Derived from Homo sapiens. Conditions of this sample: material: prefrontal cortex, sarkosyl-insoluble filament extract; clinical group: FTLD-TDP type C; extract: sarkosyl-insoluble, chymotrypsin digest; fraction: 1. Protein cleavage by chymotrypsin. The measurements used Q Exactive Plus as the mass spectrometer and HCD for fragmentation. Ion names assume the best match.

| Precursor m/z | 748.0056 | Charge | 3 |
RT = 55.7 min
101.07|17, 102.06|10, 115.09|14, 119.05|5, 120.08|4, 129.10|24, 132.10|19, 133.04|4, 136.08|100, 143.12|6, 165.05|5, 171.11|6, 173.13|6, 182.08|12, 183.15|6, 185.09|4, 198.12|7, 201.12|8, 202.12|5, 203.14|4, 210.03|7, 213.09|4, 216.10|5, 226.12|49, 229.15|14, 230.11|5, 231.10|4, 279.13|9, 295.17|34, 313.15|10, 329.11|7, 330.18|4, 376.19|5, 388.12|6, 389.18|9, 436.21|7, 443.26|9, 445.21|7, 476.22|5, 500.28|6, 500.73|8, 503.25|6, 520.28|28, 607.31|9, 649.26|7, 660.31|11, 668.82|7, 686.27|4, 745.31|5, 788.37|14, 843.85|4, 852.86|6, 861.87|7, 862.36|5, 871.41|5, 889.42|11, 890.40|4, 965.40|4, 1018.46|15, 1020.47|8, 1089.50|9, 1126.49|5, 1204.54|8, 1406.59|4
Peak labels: 132.10 [y1+ +L]; 295.17 [y2+ +Y]; 520.28 [y4+ +PQ]; 607.31 [y5+ +S]; 330.18 [b4+]; 443.26 [b5+ +L]; 500.28 [b6+ +G]; 660.31 [b7+ +C[+57.0215]]; 788.37 [b8+ +Q]; 889.42 [b9+ +T]; 445.21 [b9++]; 1018.46 [b10+ +E]; 1089.50 [b11+ +A]; 1204.54 [b12+ +D]; 1406.59 [b14+ +SD]; 861.87 [b17++ +TQS]; 503.25 [y4-NH3+]; 1020.47 [y9-H2O+]; 226.12 [b3-NH3+]; 313.15 [b4-NH3+]; 871.41 [b9-H2O+]; 436.21 [b9-H2O++]; 500.73 [b10-H2O++]; 745.31 [b15-H2O++]; 852.86 [b17-H2O++]; 143.12 [internal-LG-CO]; 171.11 [internal-LG]; 173.13 [internal-SL-CO]; 185.09 [internal-SP]; 201.12 [internal-SL]; 202.12 [internal-QT-CO]; 213.09 [internal-TE-H2O]; 216.10 [internal-QS]; 230.11 [internal-QT]; 231.10 [internal-TE]; 389.18 [internal-PQY]; 476.22 [internal-SPQY]; 101.07 [imm(Q)]; 102.06 [imm(E)]; 133.04 [imm(C(cam))]; 136.08 [imm(Y)]
Best match: KGGSLGC[+57.0215]QTEADSDTQSPQYL
Estimated confidence: high
Close rivals: none found
Modifications: carbamidomethylation on C7; Chemical formula: C91H144N26O38S; Theoretical neutral mass: 2240.9856 Da; Precursor error: +4.2 ppm; Matched intensity: 75%; Cleavages seen: 14 of 20; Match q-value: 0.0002; Protein's organism: Homo sapiens; Measured neutral mass: 2240.995 Da